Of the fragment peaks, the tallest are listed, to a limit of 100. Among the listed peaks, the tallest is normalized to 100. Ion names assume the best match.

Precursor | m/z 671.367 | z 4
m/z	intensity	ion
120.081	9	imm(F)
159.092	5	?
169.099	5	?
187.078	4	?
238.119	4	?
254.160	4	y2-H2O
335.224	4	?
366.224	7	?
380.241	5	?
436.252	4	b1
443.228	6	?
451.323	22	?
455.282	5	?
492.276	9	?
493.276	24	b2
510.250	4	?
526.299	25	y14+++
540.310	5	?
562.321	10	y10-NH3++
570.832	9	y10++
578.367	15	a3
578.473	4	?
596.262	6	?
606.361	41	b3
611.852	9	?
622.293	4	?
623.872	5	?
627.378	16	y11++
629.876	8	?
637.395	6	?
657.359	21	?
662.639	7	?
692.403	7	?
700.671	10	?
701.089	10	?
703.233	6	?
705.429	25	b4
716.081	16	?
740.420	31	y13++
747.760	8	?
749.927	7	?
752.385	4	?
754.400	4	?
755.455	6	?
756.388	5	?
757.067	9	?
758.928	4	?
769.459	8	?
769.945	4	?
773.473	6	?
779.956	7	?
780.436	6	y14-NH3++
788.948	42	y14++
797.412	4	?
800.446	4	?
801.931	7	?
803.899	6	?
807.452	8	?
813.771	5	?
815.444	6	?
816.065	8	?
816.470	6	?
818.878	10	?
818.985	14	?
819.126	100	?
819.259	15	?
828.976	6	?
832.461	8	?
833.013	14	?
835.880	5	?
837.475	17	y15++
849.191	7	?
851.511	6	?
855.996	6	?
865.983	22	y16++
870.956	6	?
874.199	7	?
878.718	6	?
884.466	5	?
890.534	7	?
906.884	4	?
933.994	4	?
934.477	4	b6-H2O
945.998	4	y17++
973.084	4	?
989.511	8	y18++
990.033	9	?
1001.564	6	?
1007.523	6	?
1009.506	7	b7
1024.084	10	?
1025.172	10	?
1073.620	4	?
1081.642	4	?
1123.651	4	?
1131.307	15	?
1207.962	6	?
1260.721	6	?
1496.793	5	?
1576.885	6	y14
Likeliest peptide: [+304.2071]-MGLVSC[+57.0215]GPPPELPLAQVFGRPR (secure)
Modifications: a TMTpro tag on the N-terminus and carbamidomethylation on C6 | Monoisotopic mass: 2681.4470 Da | Matched intensity: 34% | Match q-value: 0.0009 | Protein: Brevican core protein (BCAN, Q96GW7) | Order taken from the database: P10-E11, P13-R22

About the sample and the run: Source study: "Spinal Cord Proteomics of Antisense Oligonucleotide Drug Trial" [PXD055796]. The biological source of the sample is Homo sapiens. Sample details: run type: fraction series; material: spinal cord tissue; extract: high-pH reversed-phase peptide fraction; fraction: 43. Peptides were generated by digestion with trypsin. The mass spectrometer used was Orbitrap Astral, with HCD as the fragmentation method.